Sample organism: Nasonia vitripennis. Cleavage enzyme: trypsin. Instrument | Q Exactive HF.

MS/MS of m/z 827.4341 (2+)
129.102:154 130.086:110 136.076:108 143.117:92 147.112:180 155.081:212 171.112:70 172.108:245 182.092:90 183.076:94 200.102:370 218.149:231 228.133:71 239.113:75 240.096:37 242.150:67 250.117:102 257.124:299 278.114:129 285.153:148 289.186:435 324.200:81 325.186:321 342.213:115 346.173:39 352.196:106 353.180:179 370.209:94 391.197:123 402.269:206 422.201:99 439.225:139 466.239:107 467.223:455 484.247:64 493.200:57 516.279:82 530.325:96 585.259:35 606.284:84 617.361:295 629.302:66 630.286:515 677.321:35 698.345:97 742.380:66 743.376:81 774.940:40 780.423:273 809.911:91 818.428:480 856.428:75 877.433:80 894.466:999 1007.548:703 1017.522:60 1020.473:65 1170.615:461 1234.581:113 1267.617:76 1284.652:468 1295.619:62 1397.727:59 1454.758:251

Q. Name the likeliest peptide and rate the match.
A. QAGLNYINYSQIAAK (prob. 99%)

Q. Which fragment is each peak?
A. 129.102 -> y1-H2O, 130.086 -> y1-NH3, 136.076 -> imm Y, 143.117 -> int GL-CO, 147.112 -> y1, 171.112 -> int GL, 172.108 -> a2, 182.092 -> b2-H2O, 183.076 -> b2-NH3, 200.102 -> b2, 218.149 -> y2, 228.133 -> int LN, 239.113 -> b3-H2O, 240.096 -> b3-NH3, 242.150 -> int QI, 250.117 -> int NY-CO, 257.124 -> b3, 278.114 -> int NY, 285.153 -> int GLN, 289.186 -> y3, 342.213 -> a4, 352.196 -> b4-H2O, 353.180 -> b4-NH3, 370.209 -> b4, 391.197 -> int LNY, 402.269 -> y4, 439.225 -> y8-NH3²⁺, 466.239 -> b5-H2O, 467.223 -> b5-NH3, 484.247 -> b5, 493.200 -> int NYSQ, 530.325 -> y5, 617.361 -> y6, 629.302 -> b6-H2O, 630.286 -> b6-NH3, 742.380 -> b7-H2O, 743.376 -> b7-NH3, 780.423 -> y7, 818.428 -> precursor-H2O²⁺, 856.428 -> b8-H2O, 877.433 -> y8-NH3, 894.466 -> y8, 1007.548 -> y9, 1020.473 -> b9-NH3, 1170.615 -> y10, 1234.581 -> b11-H2O, 1267.617 -> y11-NH3, 1284.652 -> y11, 1397.727 -> y12, 1454.758 -> y13

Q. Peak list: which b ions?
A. b2, b3, b4 and b5.